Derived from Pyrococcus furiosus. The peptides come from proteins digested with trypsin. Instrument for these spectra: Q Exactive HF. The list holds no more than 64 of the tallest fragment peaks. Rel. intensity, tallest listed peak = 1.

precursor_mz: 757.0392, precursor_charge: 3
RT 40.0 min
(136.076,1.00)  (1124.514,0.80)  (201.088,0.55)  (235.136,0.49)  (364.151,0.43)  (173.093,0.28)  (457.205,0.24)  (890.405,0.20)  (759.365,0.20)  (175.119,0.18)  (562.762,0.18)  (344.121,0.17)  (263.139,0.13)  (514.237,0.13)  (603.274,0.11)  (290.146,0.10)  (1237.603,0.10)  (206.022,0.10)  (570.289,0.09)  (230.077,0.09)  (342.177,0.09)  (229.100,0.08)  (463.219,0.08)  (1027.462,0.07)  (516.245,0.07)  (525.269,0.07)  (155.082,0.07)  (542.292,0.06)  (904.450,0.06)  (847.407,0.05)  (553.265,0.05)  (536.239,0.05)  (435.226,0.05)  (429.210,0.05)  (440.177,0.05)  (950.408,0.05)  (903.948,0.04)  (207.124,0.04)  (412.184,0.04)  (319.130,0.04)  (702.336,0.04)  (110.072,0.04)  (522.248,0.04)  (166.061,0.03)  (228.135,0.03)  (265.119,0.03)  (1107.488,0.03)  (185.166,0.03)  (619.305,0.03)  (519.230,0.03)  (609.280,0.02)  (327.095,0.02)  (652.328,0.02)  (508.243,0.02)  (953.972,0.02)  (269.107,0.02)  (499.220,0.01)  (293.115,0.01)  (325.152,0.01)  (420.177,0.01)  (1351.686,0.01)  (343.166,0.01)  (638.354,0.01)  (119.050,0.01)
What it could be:
1. AEYVIDNNLLPHMGVSPEDR (high)
Precursor error: +5.0 ppm
Explained intensity: 78%
Cleavages seen: 13 of 19
Observed mass: 2268.096 Da
Order taken from the database: A1-E2, D6-L9, G14-V15, P17-E18
Annotated peaks: 175.119 [y1], 290.146 [y2], 516.245 [y4], 603.274 [y5], 759.365 [y7], 890.405 [y8], 1027.462 [y9], 514.237 [y9(2+)], 1124.514 [y10], 562.762 [y10(2+)], 1237.603 [y11], 619.305 [y11(2+)], 847.407 [y15(2+)], 903.948 [y16(2+)], 201.088 [b2], 364.151 [b3], 463.219 [b4], 499.220 [y4-NH3], 343.166 [y6-NH3(2+)], 1107.488 [y10-NH3], 173.093 [a2], 435.226 [a4], 228.135 [int NL], 230.077 [int DN], 263.139 [int YV], 265.119 [int EY-CO], 269.107 [int HM], 293.115 [int EY], 342.177 [int NNL], 344.121 [int DNN], 457.205 [int IDNN], 522.248 [int PHMGV], 609.280 [int PHMGVS], 110.072 [immonium H], 136.076 [immonium Y], 904.450 [y16(2+) iso1]